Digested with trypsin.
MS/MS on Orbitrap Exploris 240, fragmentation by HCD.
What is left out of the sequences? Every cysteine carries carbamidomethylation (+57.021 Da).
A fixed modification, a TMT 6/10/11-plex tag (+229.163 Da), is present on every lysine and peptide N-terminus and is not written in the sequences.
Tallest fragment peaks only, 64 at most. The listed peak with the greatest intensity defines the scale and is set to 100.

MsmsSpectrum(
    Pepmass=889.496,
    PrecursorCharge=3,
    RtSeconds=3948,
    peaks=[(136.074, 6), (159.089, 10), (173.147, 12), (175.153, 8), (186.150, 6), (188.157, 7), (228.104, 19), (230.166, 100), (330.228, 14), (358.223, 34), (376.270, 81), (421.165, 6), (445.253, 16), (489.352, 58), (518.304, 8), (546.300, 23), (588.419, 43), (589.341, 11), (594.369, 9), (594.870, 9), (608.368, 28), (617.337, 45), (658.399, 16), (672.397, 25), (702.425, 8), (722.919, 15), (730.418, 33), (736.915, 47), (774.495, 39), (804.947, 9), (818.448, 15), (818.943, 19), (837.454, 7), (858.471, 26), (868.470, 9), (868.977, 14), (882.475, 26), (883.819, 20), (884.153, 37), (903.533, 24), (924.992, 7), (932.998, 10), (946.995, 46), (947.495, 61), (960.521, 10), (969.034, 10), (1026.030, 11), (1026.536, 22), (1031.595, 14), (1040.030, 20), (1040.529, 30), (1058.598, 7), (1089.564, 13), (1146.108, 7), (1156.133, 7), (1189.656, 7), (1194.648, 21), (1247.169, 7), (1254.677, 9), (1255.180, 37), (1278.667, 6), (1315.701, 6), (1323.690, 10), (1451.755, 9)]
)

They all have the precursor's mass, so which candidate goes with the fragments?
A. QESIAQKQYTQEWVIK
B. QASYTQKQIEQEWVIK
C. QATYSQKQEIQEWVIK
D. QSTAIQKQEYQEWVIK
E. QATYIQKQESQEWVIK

Answer D: QSTAIQKQEYQEWVIK.

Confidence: secure
Explained peaks: 136.074 imm Y, 159.089 imm W, 230.166 cleaved tag, 330.228 a1, 358.223 b1, 376.270 y1, 421.165 internal-QEY, 445.253 b2, 489.352 y2, 518.304 a3, 546.300 b3, 588.419 y3, 589.341 a4, 608.368 b7^2, 617.337 b4, 672.397 b8^2, 702.425 a5, 730.418 b5, 736.915 b9^2, 774.495 y4, 818.448 b10^2, 818.943 b10^2 isotope, 858.471 b6, 882.475 b11^2, 883.819 precursor-NH3^3, 884.153 precursor-NH3^3 isotope, 903.533 y5, 946.995 b12^2, 947.495 b12^2 isotope, 960.521 y11-NH3^2, 969.034 y11^2, 1031.595 y6, 1040.030 b13^2, 1040.529 b13^2 isotope, 1089.564 b14^2, 1146.108 b15^2, 1194.648 y7, 1323.690 y8, 1451.755 y9